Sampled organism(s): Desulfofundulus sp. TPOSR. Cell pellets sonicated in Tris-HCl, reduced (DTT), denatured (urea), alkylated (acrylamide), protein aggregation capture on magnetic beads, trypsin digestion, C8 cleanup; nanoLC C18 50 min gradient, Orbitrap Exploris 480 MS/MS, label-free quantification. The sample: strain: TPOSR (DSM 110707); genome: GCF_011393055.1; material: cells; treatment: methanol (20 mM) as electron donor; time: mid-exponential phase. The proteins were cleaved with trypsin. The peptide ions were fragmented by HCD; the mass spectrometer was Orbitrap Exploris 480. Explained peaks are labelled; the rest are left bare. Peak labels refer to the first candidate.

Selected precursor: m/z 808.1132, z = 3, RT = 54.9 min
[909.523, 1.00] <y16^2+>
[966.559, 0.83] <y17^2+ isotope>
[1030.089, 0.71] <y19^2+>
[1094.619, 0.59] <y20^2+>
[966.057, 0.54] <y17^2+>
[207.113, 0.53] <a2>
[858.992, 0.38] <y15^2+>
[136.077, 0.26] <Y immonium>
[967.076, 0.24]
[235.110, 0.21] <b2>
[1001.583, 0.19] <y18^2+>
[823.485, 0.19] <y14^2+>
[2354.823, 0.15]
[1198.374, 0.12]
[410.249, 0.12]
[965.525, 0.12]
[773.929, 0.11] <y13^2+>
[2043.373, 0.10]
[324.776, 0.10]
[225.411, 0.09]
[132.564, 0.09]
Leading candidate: AYEGAITAVSYAEILLNQAIRR
Confidence in the match: 90%
Modified residues: none; Elemental formula: C108H176N30O33; Calculated monoisotopic mass: 2421.3016 Da; Cleavages seen: 8 of 21; From protein: CO-methylating acetyl-CoA synthase (SAMN02745219_00980, A0A1M6DN89); Location: 28-49